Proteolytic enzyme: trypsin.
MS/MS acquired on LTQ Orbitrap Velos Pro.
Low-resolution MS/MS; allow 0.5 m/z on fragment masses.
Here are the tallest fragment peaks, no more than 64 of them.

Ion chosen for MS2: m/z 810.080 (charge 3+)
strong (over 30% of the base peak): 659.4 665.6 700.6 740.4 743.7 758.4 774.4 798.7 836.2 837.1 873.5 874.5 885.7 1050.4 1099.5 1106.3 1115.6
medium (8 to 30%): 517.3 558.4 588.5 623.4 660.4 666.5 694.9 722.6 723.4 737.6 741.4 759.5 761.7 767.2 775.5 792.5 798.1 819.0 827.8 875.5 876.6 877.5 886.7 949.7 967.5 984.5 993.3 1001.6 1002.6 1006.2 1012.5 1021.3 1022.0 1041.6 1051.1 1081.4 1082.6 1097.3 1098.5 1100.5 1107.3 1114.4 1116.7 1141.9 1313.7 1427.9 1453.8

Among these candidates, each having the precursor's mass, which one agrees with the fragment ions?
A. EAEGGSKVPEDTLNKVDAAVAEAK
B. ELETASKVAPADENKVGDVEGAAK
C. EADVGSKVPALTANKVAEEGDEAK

Option A. Series b and y, matched ions: 27 for A, 7 for B and 7 for C.

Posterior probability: 0.99
Peaks accounted for:
* 517.3 = y5
* 588.5 = y6
* 774.4 = y8
* 873.5 = y9
* 1001.6 = y10
* 1115.6 = y11
* 558.4 = y11^2
* 665.6 = y13^2
* 836.2 = y16^2
* 949.7 = y18^2
* 993.3 = y19^2
* 1050.4 = y21^2
* 700.6 = y21^3
* 1114.4 = y22^2
* 743.7 = y22^3
* 758.4 = b8
* 984.5 = b10
* 1099.5 = b11
* 1313.7 = b13
* 1006.2 = b20^2
* 1106.3 = b22^2
* 740.4 = b8-H2O
* 967.5 = b10-NH3
* 1081.4 = b11-H2O
* 819.0 = b16-H2O^2
* 659.4 = y7 or b7
* 876.6 = b17-H2O^2 or y17-H2O^2
* 885.7 = y17^2 or b17^2
* 759.5 = b8 13C
* 775.5 = y8 13C
* 874.5 = y9 13C
* 1002.6 = y10 13C
* 1082.6 = b11-H2O 13C
* 1100.5 = b11 13C
* 1116.7 = y11 13C